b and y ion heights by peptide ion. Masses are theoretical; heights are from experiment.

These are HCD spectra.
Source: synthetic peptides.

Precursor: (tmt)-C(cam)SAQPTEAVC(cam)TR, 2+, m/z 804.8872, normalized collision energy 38
676.329  1000 "b4"
933.446  510 "y8"
548.270  430 "b3"
390.201  400 "b1"
175.119  330 "y1"
606.303  320 "y5"
477.233  290 "b2"
1003.472  150 "b7"
1219.574  150 "y11"
1074.509  140 "b8"
276.167  110 "y2"
436.197  90 "y3"
1132.542  90 "y10"
1061.504  70 "y9"
535.266  60 "y4"
874.429  60 "b6"
1173.577  60 "b9"
735.345  50 "y6"
836.393  50 "y7"
467.227  20 "y8++"

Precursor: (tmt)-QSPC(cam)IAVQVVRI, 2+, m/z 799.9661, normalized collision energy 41
358.229  1000 "b1"
445.261  620 "b2"
886.465  580 "b6"
702.344  480 "b4"
1154.671  420 "y10"
815.428  270 "b5"
1241.703  270 "y11"
985.534  230 "b7"
1113.592  180 "b8"
784.504  160 "y7"
897.588  110 "y8"
288.203  100 "y2"
614.398  90 "y5"
387.271  80 "y3"
713.467  80 "y6"
486.340  70 "y4"
1311.729  70 "b10"
734.419  60 "b11++"
1212.661  60 "b9"

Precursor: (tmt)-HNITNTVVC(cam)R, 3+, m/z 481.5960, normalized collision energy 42
367.229  1000 "b1"
481.272  1000 "b2"
241.140  600 "b2++"
434.218  410 "y3"
175.119  270 "y1"
748.377  240 "y6"
533.286  220 "y4"
634.334  200 "y5"
184.118  170 "b1++"
335.150  170 "y2"
849.425  140 "y7"
594.356  120 "b3"
297.682  60 "b3++"
348.206  30 "b4++"
695.404  30 "b4"
809.447  30 "b5"
405.227  10 "b5++"

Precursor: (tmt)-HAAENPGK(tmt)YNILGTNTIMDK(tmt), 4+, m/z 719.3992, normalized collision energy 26
622.343  1000 "y3"
714.057  480 "b16+++"
491.303  410 "y2"
376.276  340 "y1"
551.975  340 "b11+++"
884.001  280 "b12++"
827.459  220 "b11++"
735.427  210 "y4"
752.389  170 "b5"
912.512  130 "b13++"
770.917  110 "b10++"
376.698  100 "b5++"
514.281  100 "b10+++"
638.346  100 "b4"
1062.100  100 "y15++"
836.475  90 "y5"
632.364  70 "b8++"
642.360  70 "b14+++"
963.036  70 "b14++"
1020.057  70 "b15++"
1070.581  70 "b16++"
713.896  60 "b9++"
608.677  50 "b13+++"
746.417  50 "y16+++"
311.675  40 "y3++"
589.670  40 "b12+++"
319.677  30 "b4++"
476.266  30 "b9+++"

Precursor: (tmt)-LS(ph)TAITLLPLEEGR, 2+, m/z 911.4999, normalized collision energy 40
343.254  1000 "b1"
232.140  970 "y2"
700.362  900 "y6"
361.183  690 "y3"
175.119  540 "y1"
1027.578  460 "y9"
813.446  320 "y7"
1140.662  310 "y10"
1312.747  290 "y12"
1211.699  270 "y11"
926.531  240 "y8"
682.337  160 "b4"
490.226  150 "y4"
795.422  140 "b5"
1122.637  70 "b8"
510.253  60 "b2"
1009.553  60 "b7"
603.310  40 "y5"

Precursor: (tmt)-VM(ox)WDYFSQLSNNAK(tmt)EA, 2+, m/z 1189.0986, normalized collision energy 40
329.239  1000 "b1"
576.355  381 "y3"
647.393  227 "y4"
962.510  196 "y7"
476.274  165 "b2"
875.478  155 "y6"
761.435  144 "y5"
777.380  134 "b4"
1075.594  103 "y8"
1203.653  62 "y9"
940.444  52 "b5"
1290.685  52 "y10"
1437.754  31 "y11"
662.353  21 "b3"
1087.512  21 "b6"
1600.817  21 "y12"

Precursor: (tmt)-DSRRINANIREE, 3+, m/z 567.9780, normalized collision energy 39
345.197  1000 "b1"
679.368  588 "y11++"
557.802  456 "y9++"
578.823  323 "b8++"
546.288  309 "y4"
845.411  265 "y7"
958.495  250 "y8"
148.060  235 "y1"
635.365  235 "b9++"
731.368  235 "y6"
635.852  221 "y10++"
660.331  162 "y5"
588.330  118 "b3"
294.669  88 "b3++"
372.719  88 "b4++"
429.261  74 "b5++"
433.204  74 "y3"
432.229  59 "b2"
486.283  59 "b6++"

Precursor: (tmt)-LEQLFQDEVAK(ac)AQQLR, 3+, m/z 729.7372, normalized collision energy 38
713.440  1000 "b4"
856.500  760 "y7"
600.355  650 "b3"
615.357  550 "y5"
860.508  470 "b5"
785.463  330 "y6"
175.119  240 "y1"
544.320  220 "y4"
955.568  210 "y8"
472.297  190 "b2"
1232.636  150 "b8"
288.203  140 "y2"
416.262  140 "y3"
1103.593  140 "b7"
1199.638  140 "y10"
988.567  130 "b6"
343.254  90 "b1"
1084.611  70 "y9"
1402.742  50 "b10"
393.235  40 "y6++"
1327.696  40 "y11"